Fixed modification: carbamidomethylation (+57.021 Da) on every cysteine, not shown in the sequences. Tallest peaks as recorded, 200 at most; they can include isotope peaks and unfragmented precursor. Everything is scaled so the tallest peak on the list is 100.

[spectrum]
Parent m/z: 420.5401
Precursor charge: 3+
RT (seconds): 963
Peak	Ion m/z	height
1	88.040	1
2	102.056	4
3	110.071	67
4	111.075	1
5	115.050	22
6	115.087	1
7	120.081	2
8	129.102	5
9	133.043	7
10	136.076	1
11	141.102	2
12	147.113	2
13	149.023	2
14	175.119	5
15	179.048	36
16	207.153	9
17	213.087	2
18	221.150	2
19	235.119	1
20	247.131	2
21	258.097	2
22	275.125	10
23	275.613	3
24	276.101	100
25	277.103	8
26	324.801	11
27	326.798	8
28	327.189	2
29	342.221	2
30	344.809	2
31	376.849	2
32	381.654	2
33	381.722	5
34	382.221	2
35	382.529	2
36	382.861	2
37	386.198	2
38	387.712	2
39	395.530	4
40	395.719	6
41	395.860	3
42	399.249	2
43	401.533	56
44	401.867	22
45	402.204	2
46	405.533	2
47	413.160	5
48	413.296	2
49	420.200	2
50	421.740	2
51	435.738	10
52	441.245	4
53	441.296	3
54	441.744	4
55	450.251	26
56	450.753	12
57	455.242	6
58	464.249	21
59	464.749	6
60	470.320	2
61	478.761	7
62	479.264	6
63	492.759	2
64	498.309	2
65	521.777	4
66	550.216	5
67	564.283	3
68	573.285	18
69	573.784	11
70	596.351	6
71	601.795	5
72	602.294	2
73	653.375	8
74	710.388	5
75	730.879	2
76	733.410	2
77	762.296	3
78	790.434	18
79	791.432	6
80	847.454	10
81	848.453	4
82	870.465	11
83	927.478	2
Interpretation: K(+114.04)RVPDHHPC
Probability correct: 0.99
Mods: a diglycine remnant of ubiquitin on K1
Elemental formula: C52H82N20O15S
Calculated mass: 1258.5989 Da
Error: -0.4 ppm
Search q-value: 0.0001
From protein: T-complex protein 1 subunit beta (Cct2, P80314)
Measured neutral mass: 1258.598 Da
Residues the ladder does not order: K1-R2, P4-D5
Interpreted peaks:
276.10: y(2)
110.07: Imm-H
179.05: y(1)
275.13: int(HH)
847.45: b(6)
277.10: y(2) 13C
133.04: Imm-C(cam)
550.22: y(4)
413.16: y(3)
710.39: b(5)
848.45: b(6) 13C
762.30: y(6)
275.61: y(4)^2
492.76: b(7)^2
470.32: a(3)
247.13: int(HH-28)
498.31: b(3)
213.09: int(PD)
381.65: y(6)^2
399.25: b(2)
235.12: int(HP)
88.04: Imm-D
111.08: Imm-H 13C

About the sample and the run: Sampled organism(s): Mus musculus. Sample details: material: macrophages; treatment: lipopolysaccharide; extract: K-ε-GG ubiquitin remnant peptide enrichment. Digestion was done with trypsin. Which instrument and fragmentation? Q Exactive and HCD.